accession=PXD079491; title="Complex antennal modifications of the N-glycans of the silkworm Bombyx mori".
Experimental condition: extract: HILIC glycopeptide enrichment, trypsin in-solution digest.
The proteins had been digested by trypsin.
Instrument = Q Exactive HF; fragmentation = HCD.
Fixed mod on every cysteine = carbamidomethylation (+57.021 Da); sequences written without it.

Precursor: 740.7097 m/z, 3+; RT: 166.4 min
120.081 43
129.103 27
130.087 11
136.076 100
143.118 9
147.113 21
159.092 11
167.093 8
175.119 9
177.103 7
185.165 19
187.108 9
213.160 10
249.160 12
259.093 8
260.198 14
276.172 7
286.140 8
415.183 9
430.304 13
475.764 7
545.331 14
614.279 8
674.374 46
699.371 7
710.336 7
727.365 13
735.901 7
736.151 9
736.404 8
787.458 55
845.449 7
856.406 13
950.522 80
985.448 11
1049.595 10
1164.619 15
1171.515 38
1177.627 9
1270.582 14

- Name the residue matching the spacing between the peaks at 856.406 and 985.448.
  A residue mass of 129.043, that of glutamate (E), matches the observed gap of 129.042.

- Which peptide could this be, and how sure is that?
  IVNDDGIEEADVYIEDGIIK
Estimated confidence: almost certain, 99%

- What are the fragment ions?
  129.103 -> y(1)-18, 130.087 -> y(1)-17, 136.076 -> imm. Y, 147.113 -> y(1), 185.165 -> a(2), 213.160 -> b(2), 259.093 -> EE internal, 260.198 -> y(2), 286.140 -> DGI internal, 415.183 -> DGIE internal, 430.304 -> y(4), 475.764 -> y(8)^2, 545.331 -> y(5), 614.279 -> b(6), 674.374 -> y(6), 699.371 -> a(7), 710.336 -> b(7)-17, 727.365 -> b(7), 787.458 -> y(7), 856.406 -> b(8), 950.522 -> y(8), 985.448 -> b(9), 1049.595 -> y(9), 1164.619 -> y(10), 1171.515 -> b(11), 1270.582 -> b(12)

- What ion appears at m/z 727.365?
  m/z 727.365 is due to b(7), that is, the first 7 residues (IVNDDGI), charge 1+.

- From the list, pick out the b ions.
  b2, b6, b7, b8, b9, b11 and b12.

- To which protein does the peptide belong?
  dihydropyrimidinase (A0A8R2C6F0), residues 29 to 48; the same sequence is also encoded elsewhere (other genes: 3).